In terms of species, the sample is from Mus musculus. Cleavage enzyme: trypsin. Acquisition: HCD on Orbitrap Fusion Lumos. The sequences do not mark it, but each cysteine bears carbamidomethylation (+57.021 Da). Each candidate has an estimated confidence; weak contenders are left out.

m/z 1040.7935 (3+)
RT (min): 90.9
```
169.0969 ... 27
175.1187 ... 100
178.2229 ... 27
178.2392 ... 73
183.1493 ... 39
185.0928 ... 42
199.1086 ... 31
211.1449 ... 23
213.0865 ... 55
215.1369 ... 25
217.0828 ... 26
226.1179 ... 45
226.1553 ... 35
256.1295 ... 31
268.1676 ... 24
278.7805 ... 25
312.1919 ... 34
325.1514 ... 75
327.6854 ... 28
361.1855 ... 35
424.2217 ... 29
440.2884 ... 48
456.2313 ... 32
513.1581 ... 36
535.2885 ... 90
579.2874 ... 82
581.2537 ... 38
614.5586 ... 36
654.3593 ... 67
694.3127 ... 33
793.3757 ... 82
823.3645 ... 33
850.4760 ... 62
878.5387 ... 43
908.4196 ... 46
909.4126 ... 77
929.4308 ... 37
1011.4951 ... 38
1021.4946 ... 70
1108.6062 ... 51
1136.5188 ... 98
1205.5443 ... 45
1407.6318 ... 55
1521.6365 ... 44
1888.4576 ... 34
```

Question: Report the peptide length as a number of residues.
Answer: The peptide is 27 residues long.

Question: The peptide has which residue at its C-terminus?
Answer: It is arginine (R).

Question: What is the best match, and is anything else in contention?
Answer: KPITPDLLM[Oxidation]T[Phospho]PS[Phospho]DQGDVDLDVDFAADR 98%

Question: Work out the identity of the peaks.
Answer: 175.1187: y(1), 226.1553: b(2), 312.1919: PIT internal, 361.1855: y(3), 440.2884: b(4), 579.2874: y(5), 694.3127: y(6), 793.3757: y(7), 878.5387: b(8), 908.4196: y(8), 1021.4946: y(9), 1108.6062: b(10)-H3PO4, 1136.5188: y(10), 1407.6318: y(13)

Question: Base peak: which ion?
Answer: m/z 175.1187 is labelled y(1), which refers to the last residue (R), charge 1+.

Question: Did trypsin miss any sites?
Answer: Missed cleavages: none.

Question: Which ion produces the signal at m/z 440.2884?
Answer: The identity of the m/z 440.2884 peak is b(4): the first 4 residues (KPIT), charge 1+.